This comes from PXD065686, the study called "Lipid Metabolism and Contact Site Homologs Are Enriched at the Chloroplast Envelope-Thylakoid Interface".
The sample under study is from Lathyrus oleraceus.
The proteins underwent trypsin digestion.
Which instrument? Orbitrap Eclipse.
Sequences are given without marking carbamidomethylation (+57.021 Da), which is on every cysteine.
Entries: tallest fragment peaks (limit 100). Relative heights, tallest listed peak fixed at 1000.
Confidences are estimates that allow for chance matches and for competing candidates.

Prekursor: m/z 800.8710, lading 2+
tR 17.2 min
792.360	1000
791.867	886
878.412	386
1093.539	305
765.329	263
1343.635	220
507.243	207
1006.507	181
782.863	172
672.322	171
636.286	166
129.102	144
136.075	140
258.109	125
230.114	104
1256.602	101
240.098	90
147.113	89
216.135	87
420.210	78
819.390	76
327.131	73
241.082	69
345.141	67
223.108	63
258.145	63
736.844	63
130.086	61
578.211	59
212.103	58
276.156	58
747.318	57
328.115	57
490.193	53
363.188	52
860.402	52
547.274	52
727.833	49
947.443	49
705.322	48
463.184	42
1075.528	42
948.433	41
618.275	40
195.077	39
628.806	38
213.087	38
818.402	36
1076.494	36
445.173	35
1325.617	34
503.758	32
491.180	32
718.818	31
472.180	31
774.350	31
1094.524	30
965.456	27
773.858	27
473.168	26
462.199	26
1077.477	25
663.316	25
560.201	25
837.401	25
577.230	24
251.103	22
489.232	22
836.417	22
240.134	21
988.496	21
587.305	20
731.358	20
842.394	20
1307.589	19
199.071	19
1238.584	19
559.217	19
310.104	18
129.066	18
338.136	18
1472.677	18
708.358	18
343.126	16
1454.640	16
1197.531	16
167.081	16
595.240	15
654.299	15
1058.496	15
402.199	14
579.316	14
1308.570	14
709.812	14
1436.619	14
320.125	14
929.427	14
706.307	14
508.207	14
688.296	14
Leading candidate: QESYSKLEESGSEK, probability 99%
Calculated mass: 1599.7264 Da | Error: +0.6 ppm | Intensity explained: 88% | Backbone bonds with an ion: 13 of 13 | Residues the ladder does not order: none
Peak annotations: 129.102 = y1-H2O+, 130.086 = y1-NH3+, 136.075 = imm(Y), 147.113 = y1+, 216.135 = internal SK, 223.108 = internal SY-CO, 230.114 = a2+, 240.098 = b2-H2O+, 241.082 = b2-NH3+, 251.103 = internal SY, 258.109 = b2+, 258.145 = y2-H2O+, 276.156 = y2+, 320.125 = internal SYS-H2O, 327.131 = b3-H2O+, 328.115 = b3-NH3+, 338.136 = internal SYS, 345.141 = b3+, 363.188 = y3+, 402.199 = y4-H2O+, 420.210 = y4+, 489.232 = y5-H2O+, 490.193 = b4-H2O+, 491.180 = b4-NH3+, 503.758 = y9++, 507.243 = y5+, 508.207 = b4+, 547.274 = y10++, 577.230 = b5-H2O+, 578.211 = b5-NH3+, 595.240 = b5+, 618.275 = y6-H2O+, 628.806 = y11++, 636.286 = y6+, 654.299 = b12-H2O++, 663.316 = y12-H2O++, 672.322 = y12++, 705.322 = b6-H2O+, 706.307 = b6-NH3+, 718.818 = b13-H2O++, 727.833 = y13-H2O++, 736.844 = y13++, 747.318 = y7-H2O+, 765.329 = y7+, 791.867 = p-H2O++, 792.360 = p-NH3++, 818.402 = b7-H2O+, 819.390 = b7-NH3+, 836.417 = b7+, 860.402 = y8-H2O+, 878.412 = y8+, 947.443 = b8-H2O+, 948.433 = b8-NH3+, 965.456 = b8+, 988.496 = y9-H2O+, 1006.507 = y9+, 1075.528 = y10-H2O+, 1076.494 = b9-H2O+, 1077.477 = b9-NH3+, 1093.539 = y10+, 1238.584 = y11-H2O+, 1256.602 = y11+, 1307.589 = b12-H2O+, 1308.570 = b12-NH3+, 1325.617 = y12-H2O+, 1343.635 = y12+, 1436.619 = b13-H2O+, 1454.640 = b13+, 1472.677 = y13+